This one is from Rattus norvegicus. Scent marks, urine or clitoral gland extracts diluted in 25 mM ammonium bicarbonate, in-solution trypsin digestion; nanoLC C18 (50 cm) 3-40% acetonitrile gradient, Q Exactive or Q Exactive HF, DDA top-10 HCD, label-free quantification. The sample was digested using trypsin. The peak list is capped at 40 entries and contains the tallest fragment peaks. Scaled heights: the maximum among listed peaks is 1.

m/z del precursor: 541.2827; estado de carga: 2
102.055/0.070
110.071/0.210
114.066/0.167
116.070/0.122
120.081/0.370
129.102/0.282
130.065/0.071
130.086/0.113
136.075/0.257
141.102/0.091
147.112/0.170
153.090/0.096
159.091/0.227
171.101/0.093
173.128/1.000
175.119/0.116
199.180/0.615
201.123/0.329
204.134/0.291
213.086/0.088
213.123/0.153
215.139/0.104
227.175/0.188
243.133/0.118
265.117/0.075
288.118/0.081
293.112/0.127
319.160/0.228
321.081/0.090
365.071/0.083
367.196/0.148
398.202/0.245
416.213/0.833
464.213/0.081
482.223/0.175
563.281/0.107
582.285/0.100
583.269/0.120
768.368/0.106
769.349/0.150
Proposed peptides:
1. ILEYFPN(deam)GK, very strong
Formula: C52H76N10O15
Calculated monoisotopic mass: 1080.5492 Da
Mass error: +1.6 ppm
Share of listed intensity explained: 47%
Cleavages seen: 6 of 8
Protein match: CD48 antigen (Cd48, P10252)
Taxon: Rattus norvegicus
Measured neutral mass: 1080.551 Da
Peak assignments: immonium E at 102.055; immonium F at 120.081; y1-H2O at 129.102; y1-NH3 at 130.086; immonium Y at 136.075; y1 at 147.112; a2 at 199.180; y2 at 204.134; b2 at 227.175; y3 at 319.160; y4-H2O at 398.202; y4 at 416.213; y5 at 563.281